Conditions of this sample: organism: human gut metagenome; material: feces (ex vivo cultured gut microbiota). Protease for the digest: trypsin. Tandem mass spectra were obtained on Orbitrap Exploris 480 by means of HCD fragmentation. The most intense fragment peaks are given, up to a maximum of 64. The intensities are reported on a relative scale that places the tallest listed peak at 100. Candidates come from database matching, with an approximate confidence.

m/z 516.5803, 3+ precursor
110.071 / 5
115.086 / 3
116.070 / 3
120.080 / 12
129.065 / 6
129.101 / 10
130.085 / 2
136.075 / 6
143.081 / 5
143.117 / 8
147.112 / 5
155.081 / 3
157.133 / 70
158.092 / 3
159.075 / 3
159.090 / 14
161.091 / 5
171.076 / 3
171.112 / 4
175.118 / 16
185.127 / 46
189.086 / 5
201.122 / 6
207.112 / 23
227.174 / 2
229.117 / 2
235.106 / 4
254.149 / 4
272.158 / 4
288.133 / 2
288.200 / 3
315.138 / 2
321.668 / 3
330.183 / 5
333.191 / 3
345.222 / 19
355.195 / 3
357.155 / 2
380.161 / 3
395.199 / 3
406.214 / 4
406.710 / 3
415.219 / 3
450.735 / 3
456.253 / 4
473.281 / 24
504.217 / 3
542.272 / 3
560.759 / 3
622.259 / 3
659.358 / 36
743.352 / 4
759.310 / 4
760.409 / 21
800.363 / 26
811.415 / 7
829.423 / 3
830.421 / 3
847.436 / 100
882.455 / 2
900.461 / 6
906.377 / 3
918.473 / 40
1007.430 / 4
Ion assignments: 175.118 is y1 +R | 333.191 is y3 +AS | 622.259 is y5 +C(+57.02)E | 759.310 is y6 +H | 380.161 is y6++ | 906.377 is y7 +F | 1007.430 is y8 +T | 504.217 is y8++ | 560.759 is y9++ +I | 129.065 is b2 +AG | 158.092 is y1-NH3 | 110.071 is immonium H | 120.080 is immonium F
Call: AGADIITFHC(+57.02)EASR
Match confidence: 0.90
Monoisotopic mass: 1546.7198 Da; Precursor error: -0.5 ppm; Matched intensity: 11%; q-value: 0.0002; Measured neutral mass: 1546.719 Da; Stretches of unproven order: A1-G2, A3-I5, C10-E11, A12-S13